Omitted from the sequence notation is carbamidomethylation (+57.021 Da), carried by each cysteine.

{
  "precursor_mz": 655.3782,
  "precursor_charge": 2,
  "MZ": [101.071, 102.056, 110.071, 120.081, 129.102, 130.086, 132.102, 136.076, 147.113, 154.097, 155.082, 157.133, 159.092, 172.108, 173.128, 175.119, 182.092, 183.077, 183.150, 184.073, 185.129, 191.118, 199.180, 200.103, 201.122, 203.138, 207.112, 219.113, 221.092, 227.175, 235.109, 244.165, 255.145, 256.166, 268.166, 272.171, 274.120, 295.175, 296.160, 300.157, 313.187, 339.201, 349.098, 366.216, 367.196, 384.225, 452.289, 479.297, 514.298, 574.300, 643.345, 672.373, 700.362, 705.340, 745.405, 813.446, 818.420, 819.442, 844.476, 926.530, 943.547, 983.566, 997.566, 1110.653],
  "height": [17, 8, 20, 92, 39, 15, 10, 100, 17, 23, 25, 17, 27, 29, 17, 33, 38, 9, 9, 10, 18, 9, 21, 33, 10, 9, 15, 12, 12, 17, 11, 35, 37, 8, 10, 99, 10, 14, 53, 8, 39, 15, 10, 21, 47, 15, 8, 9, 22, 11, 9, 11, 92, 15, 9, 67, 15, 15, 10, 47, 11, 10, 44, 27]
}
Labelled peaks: y1 +R = 175.119; y2 +P = 272.171; y4 +LE = 514.298; y5 +E = 643.345; y6 +G = 700.362; y7 +I = 813.446; y8 +L = 926.530; y9 +A = 997.566; y10 +L = 1110.653; b2 +QA = 200.103; b3 +L = 313.187; b4 +A = 384.225; y2-NH3 = 255.145; b2-H2O = 182.092; b2-NH3 = 183.077; b3-H2O = 295.175; b3-NH3 = 296.160; b4-H2O = 366.216; b4-NH3 = 367.196; b5-H2O = 479.297; a1 = 101.071; a2 = 172.108; int(AL-CO) = 157.133; int(AL) = 185.129; int(LI-CO) = 199.180; int(LI) = 227.175; int(ALA) = 256.166; int(IGE) = 300.157; imm E = 102.056
Sequences that fit:
1. QALALIGELEPR	very strong
Modifications: none; Molecular formula: C58H100N16O18; Calculated monoisotopic mass: 1308.7402 Da; Precursor mass error: +1.3 ppm; Intensity explained: 57%; Protein match: Pentafunctional AROM polypeptide (aro-1, Q8X071); Residues: 1268-1279; Neutral mass: 1308.742 Da; Order not shown by the fragments: Q1-A2, L9-E10

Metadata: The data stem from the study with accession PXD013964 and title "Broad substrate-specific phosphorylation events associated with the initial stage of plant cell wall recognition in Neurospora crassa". Material from Neurospora crassa was analysed. Recorded for this sample: strain: FGSC 2489; genotype: wild type; medium: Vogel's salts, pre-grown on 2% sucrose; treatment: glucomannodextrins; dose: 2 mM; time: 2 minute. The digest was prepared with trypsin. Analysis was carried out on Q Exactive.